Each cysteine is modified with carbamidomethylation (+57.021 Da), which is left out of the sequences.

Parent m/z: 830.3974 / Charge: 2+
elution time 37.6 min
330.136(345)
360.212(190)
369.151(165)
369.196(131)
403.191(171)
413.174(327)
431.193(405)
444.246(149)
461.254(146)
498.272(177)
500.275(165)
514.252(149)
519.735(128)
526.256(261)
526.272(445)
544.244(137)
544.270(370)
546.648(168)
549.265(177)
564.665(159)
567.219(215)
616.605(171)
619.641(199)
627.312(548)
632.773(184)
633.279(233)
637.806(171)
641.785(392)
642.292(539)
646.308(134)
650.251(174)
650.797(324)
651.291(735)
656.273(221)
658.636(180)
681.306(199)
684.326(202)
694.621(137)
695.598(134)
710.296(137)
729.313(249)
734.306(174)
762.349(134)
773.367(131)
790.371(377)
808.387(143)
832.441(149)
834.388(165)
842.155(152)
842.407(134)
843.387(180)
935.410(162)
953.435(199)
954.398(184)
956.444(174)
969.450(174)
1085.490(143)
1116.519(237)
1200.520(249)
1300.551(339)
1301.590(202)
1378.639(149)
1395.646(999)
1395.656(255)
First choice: SGGGATITYGGYNTLVE (prob. 90%)
Calculated monoisotopic mass: 1658.7788 Da | Explained intensity: 27% | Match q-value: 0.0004 | Protein match: TonB-dependent outer membrane receptor (CCNA_01738, A0A0H3C848) | Protein positions: 179-195 | Organism: Caulobacter vibrioides | Neutral mass: 1658.780 Da | Cleavage: one end was not made by the enzyme
Peak labels:
360.212	y3
461.254	y4
1116.519	y10
330.136	b5
431.193	b6
544.270	b7
808.387	b9
1085.490	b12
834.388	y8-H2O
413.174	b6-H2O
526.256	b7-H2O
627.312	b8-H2O
790.371	b9-H2O
1395.656	b15-H2O
403.191	a6

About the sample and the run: Source organism: Caulobacter vibrioides NA1000. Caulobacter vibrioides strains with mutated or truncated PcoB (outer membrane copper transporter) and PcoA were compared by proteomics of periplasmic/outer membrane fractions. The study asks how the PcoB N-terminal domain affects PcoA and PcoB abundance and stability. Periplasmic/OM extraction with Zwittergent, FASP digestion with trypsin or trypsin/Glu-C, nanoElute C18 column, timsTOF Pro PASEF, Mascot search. Experimental condition: strain: NA1000; medium: PYE. enzyme=trypsin. Instrument | timsTOF Pro.